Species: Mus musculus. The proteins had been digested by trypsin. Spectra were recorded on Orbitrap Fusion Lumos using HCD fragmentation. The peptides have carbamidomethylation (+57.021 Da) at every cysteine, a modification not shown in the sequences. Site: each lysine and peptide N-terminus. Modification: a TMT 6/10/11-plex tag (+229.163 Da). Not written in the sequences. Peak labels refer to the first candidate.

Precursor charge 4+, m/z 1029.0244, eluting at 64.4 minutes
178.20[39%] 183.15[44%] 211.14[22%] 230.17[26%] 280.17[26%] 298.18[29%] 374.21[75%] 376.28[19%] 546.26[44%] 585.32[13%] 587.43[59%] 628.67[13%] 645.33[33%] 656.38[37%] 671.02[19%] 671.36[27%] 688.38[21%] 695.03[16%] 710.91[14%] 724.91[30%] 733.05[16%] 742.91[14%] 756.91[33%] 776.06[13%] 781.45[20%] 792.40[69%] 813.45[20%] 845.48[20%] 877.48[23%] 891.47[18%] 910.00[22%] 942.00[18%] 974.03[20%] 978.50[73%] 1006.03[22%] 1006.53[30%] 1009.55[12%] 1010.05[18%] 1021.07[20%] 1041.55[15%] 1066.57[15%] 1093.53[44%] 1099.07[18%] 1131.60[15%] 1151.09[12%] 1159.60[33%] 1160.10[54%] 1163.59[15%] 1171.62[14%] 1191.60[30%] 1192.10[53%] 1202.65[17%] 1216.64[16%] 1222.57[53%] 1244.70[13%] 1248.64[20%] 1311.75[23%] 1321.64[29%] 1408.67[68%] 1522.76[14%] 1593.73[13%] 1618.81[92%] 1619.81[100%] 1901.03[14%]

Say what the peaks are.
183.15 is int. IP-28, 211.14 is int. IP, 230.17 is cleaved tag, 280.17 is int. PIS-18, 298.18 is int. PIS, 374.21 is y4, 546.26 is y6, 585.32 is b11^3, 587.43 is b1, 645.33 is y7, 671.02 is b13^3, 671.36 is b13^3+i, 688.38 is b8^2, 756.91 is b9^2, 792.40 is y8, 813.45 is b10^2, 877.48 is b11^2, 891.47 is y9, 942.00 is b12^2, 978.50 is y10, 1006.03 is b13^2, 1006.53 is b13^2+i, 1041.55 is b14^2, 1093.53 is y11, 1191.60 is b17^2, 1192.10 is b17^2+i, 1222.57 is y12, 1311.75 is b8-64, 1321.64 is y13, 1408.67 is y14, 1618.81 is y16, 1619.81 is y16+i

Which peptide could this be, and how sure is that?
KPVSGM[Oxidation]WDHLQEQANEGIPISVEDSVFVGDAAGR - 0.99

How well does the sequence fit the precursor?
Theoretical m/z = 1029.0242, thus error = +0.1 ppm.